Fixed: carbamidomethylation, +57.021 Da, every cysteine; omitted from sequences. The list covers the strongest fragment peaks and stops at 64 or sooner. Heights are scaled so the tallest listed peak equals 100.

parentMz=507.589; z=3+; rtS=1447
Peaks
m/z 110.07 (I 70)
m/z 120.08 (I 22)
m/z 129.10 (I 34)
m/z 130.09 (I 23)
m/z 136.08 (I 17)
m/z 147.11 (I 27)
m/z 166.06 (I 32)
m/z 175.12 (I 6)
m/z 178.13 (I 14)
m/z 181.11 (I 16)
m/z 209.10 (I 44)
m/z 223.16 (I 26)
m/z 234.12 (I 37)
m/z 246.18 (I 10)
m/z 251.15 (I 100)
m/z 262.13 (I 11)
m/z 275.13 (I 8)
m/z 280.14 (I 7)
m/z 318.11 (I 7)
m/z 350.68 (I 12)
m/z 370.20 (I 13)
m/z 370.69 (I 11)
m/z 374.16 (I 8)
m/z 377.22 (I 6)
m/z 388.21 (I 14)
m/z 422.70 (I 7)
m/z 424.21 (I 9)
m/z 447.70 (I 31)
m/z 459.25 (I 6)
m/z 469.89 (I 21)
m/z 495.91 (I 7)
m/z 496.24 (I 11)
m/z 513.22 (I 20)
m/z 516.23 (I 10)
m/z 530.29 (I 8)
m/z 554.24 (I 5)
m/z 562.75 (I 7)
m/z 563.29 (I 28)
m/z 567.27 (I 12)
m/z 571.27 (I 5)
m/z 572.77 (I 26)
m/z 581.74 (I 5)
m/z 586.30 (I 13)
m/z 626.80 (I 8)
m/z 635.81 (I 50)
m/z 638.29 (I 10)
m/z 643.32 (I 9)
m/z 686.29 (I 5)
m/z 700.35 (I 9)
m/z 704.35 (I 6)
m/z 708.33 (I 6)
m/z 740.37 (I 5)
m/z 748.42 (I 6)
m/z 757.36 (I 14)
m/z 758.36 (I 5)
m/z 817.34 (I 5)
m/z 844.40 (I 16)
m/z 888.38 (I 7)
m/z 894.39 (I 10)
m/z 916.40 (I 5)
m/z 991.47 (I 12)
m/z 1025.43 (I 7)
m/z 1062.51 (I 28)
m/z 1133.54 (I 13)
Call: LHHAAFSGHGEMVK
Confidence: very high
PTMs: none | Formula: C67H101N21O18S | Theoretical neutral mass: 1519.7354 Da | Explained intensity: 70% | Bond coverage: 12 of 13 | Protein match: Serine/threonine-protein phosphatase 6 regulatory ankyrin repeat subunit A (ANKRD28, O15084) | Position in protein: 144-157 | Species: Homo sapiens
Marked peaks:
immonium H: 110.07
immonium F: 120.08
y1-H2O: 129.10
y1-NH3: 130.09
y1: 147.11
HA-CO internal: 181.11
HA internal: 209.10
a2: 223.16
y2: 246.18
b2: 251.15
HH internal: 275.13
HAA internal: 280.14
GEM internal: 318.11
y6^2: 350.68
b3-H2O: 370.20
y3: 377.22
b3: 388.21
y8^2: 422.70
y12^3: 424.21
b4: 459.25
y13^3: 469.89
y9^2: 496.24
b5: 530.29
y5: 563.29
y11^2: 567.27
b11^2: 572.77
y12-H2O^2: 626.80
y12^2: 635.81
b12^2: 638.29
y6: 700.35
y7: 757.36
y8: 844.40
y9: 991.47
y10: 1062.51
y11: 1133.54

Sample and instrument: The sample derives from Homo sapiens. Fragment ions were generated by HCD.